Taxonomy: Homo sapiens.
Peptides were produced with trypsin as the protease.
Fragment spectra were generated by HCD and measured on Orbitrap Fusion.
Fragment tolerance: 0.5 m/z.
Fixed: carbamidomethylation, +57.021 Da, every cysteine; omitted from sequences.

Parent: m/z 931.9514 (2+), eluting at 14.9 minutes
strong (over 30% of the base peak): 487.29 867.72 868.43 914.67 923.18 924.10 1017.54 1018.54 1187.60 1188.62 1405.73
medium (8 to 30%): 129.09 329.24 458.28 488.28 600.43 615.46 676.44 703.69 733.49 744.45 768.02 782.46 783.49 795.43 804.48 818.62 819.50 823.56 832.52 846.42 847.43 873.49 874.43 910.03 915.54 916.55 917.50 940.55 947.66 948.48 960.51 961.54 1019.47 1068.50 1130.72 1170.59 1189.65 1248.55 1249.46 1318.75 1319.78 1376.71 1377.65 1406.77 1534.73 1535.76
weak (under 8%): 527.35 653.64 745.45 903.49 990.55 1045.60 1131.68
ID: KAEESMGIGSEEKPGTGR
Match confidence: 99%
Monoisotopic mass: 1861.8840 Da | Share of listed intensity explained: 72% | Bond coverage: 13 of 17 | From protein: Paralemmin-3 (PALM3, A6NDB9) | Taxon: Homo sapiens | Precursor neutral mass: 1861.888 Da | Residues whose order the peaks leave open: P14-R18
Fragment ions:
329.24	b3+
458.28	b4+
487.29	y5+
488.28	y5+ isotope
527.35	b5-H2O+
615.46	y6+
676.44	b6+
733.49	b7+
744.45	y7+
745.45	y7+ isotope
768.02	y15++
823.56	y16-H2O++
832.52	y16++
846.42	b8+
847.43	b8+ isotope
867.72	y17++
873.49	y8+
874.43	y8+ isotope
903.49	b9+
923.18	parent-H2O++
960.51	y9+
961.54	y9+ isotope
990.55	b10+
1017.54	y10+
1018.54	y10+ isotope
1130.72	y11+
1131.68	y11+ isotope
1170.59	y12-NH3+
1187.60	y12+
1188.62	y12+ isotope
1248.55	b12+
1318.75	y13+
1319.78	y13+ isotope
1376.71	b13+
1377.65	b13+ isotope
1405.73	y14+
1406.77	y14+ isotope
1534.73	y15+
1535.76	y15+ isotope